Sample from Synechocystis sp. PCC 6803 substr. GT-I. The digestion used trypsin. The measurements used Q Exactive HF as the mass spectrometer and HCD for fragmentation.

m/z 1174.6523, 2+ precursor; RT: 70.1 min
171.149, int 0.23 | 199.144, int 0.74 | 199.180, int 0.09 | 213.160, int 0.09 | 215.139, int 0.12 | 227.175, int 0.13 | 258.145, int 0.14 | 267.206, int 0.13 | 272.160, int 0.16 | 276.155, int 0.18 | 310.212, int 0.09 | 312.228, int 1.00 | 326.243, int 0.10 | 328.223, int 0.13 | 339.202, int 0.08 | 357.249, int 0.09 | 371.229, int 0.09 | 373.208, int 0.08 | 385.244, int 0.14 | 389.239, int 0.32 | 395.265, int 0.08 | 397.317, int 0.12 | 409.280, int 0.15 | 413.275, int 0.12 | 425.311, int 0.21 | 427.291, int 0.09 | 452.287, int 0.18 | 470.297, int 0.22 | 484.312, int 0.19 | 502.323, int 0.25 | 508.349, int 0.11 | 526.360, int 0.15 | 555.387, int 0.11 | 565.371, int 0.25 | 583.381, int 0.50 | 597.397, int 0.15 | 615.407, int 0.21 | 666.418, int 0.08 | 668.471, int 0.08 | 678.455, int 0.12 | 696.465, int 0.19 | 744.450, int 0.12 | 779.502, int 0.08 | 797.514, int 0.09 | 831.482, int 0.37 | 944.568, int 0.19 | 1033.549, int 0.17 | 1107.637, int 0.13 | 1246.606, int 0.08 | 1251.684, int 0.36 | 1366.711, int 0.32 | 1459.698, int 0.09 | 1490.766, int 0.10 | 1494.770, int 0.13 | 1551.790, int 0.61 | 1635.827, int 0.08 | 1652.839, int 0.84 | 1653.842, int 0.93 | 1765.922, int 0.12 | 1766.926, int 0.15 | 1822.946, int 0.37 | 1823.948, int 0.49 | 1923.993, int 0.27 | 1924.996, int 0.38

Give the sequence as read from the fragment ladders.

Neutral mass 2347.290 Da (precursor m/z 1174.6523, 2+).

y ladder (C-terminus first), start = water + proton (19.018):
y2 276.155: +257.137 = a gap that could be E + K, or R + T
y3 389.239: +113.084 = L/I
y4 502.323: +113.084 = L/I
y5 615.407: +113.084 = L/I
y6 744.450: +129.043 = E
y7 831.482: +87.032 = S
y8 944.568: +113.086 = L/I
y9 1107.637: +163.069 = Y
y11 1251.684: +144.047 = a gap that could be G + S
y12 1366.711: +115.027 = D
y13 1494.770: +128.059 = Q
y14 1551.790: +57.020 = G
y15 1652.839: +101.049 = T
y16 1765.922: +113.083 = L/I
y17 1822.946: +57.024 = G
y18 1923.993: +101.047 = T
From the end of the y ladder to the whole peptide (MH+): 424.30 = an unresolved gap

Starting from a proton (1.007), the b series reads from the N-terminus:
b2 199.144: +198.137 = a gap consistent with V + V
b3 312.228: +113.084 = L/I
b4 425.311: +113.083 = L/I
b5 526.360: +101.049 = T
b6 583.381: +57.021 = G
b7 696.465: +113.084 = L/I
b8 797.514: +101.049 = T

Sequence with mass gaps: [198.137]LLTGLTGQD[144.047]YLSELLL[257.137]. I and L are not distinguished.

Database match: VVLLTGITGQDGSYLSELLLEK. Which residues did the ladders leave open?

Gap 198.137 -> VV (198.137)
Gap 144.047 -> GS (144.053)
Gap 257.137 -> EK (257.138)
The peptide's calculated mass is 2347.289 Da.

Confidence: 99%
Assignments:
* 276.155 = y_2
* 389.239 = y_3
* 502.323 = y_4
* 615.407 = y_5
* 744.450 = y_6
* 831.482 = y_7
* 944.568 = y_8
* 1107.637 = y_9
* 1251.684 = y_11
* 1366.711 = y_12
* 1494.770 = y_13
* 1551.790 = y_14
* 1652.839 = y_15
* 1765.922 = y_16
* 1822.946 = y_17
* 1923.993 = y_18
* 199.144 = b_2
* 312.228 = b_3
* 425.311 = b_4
* 526.360 = b_5
* 583.381 = b_6
* 696.465 = b_7
* 797.514 = b_8
* 258.145 = y_2-H2O
* 371.229 = y_3-H2O
* 484.312 = y_4-H2O
* 597.397 = y_5-H2O
* 508.349 = b_5-H2O
* 565.371 = b_6-H2O
* 678.455 = b_7-H2O
* 779.502 = b_8-H2O
* 171.149 = a_2
* 397.317 = a_4
* 555.387 = a_6
* 668.471 = a_7
* 199.180 = int LL-CO
* 213.160 = int VL
* 215.139 = int LT
* 227.175 = int LL
* 272.160 = int LTG
* 310.212 = int LLT-H2O
* 326.243 = int VLL
* 328.223 = int LLT
* 373.208 = int TGIT
* 385.244 = int LLTG
* 427.291 = int VLLT
* 1653.842 = y_15 iso1
* 1766.926 = y_16 iso1
* 1823.948 = y_17 iso1
* 1924.996 = y_18 iso1